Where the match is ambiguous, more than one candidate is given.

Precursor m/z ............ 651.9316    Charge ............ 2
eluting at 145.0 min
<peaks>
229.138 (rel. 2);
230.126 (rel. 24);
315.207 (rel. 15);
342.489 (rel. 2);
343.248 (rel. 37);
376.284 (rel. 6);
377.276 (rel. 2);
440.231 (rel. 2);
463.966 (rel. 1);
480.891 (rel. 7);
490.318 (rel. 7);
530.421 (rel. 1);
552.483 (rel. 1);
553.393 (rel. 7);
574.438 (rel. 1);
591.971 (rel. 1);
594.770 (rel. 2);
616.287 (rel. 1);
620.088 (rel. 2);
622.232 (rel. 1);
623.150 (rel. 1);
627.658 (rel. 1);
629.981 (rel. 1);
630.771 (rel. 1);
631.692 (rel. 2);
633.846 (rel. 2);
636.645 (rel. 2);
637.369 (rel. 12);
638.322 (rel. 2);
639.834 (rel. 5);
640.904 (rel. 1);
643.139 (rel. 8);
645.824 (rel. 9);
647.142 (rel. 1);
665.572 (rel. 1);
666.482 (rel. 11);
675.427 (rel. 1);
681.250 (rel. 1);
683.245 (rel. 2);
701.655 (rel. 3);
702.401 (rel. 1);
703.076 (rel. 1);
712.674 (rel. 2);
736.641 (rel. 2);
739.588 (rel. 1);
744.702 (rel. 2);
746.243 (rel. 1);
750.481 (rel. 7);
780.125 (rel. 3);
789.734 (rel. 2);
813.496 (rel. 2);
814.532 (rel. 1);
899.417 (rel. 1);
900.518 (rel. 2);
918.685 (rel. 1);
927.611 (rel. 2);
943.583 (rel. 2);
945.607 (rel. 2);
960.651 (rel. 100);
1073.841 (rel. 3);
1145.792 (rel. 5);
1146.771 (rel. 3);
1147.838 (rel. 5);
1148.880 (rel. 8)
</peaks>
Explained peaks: y1 +K(+229.16) = 376.284, y2 +N = 490.318, y3 +F = 637.369, y4 +I = 750.481, y6 +PI = 960.651, b1 +(+229.16)-L = 343.248, b3 +PI = 553.393, b4 +I = 666.482, b6 +FN = 927.611, y6-17 = 943.583
Best hit: (+229.16)-LPIIFNK(+229.16)
Assignment confidence: 0.99
Chemical formula: C58[13C]8H109N11[15N]2O13
Calculated monoisotopic mass: 1301.8477 Da
Mass error: +0.7 ppm
Source protein: Complement C1q tumor necrosis factor-related protein 7 (C1QTNF7, Q9BXJ2)
Location: 163-169
Species: Homo sapiens

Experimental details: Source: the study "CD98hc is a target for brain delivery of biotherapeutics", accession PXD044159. Derived from Homo sapiens. enzyme=trypsin. MS2 spectra: CID, acquired on Orbitrap Fusion.